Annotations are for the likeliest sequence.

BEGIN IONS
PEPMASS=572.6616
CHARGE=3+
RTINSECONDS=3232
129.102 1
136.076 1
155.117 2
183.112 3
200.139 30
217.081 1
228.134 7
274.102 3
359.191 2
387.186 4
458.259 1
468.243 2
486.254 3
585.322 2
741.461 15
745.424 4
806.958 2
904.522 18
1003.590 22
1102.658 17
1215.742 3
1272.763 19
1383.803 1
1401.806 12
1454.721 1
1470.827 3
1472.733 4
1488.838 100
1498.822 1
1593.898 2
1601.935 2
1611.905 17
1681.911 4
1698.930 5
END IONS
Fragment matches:
y6 741.46
y7 +Y 904.52
y8 +V 1003.59
y9 +V 1102.66
y10 +L 1215.74
y11 +G 1272.76
y12 +E 1401.81
y13 +S 1488.84
y14 +I 1601.94
b2 +NI 228.13
y12-18 1383.80
y13-18 1470.83
a2 200.14
internal-SE 217.08
internal-SEG 274.10
internal-ISEG 387.19
immonium Y 136.08
Assignment: NISEGLVVYPKVIER (confidence 0.99)
Protein's organism: Bos taurus | Measured neutral mass: 1714.963 Da

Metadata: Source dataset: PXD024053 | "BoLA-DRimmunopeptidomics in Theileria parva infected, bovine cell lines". The sample analysed here came from Bos taurus. The peptides were analyzed without enzymatic digestion.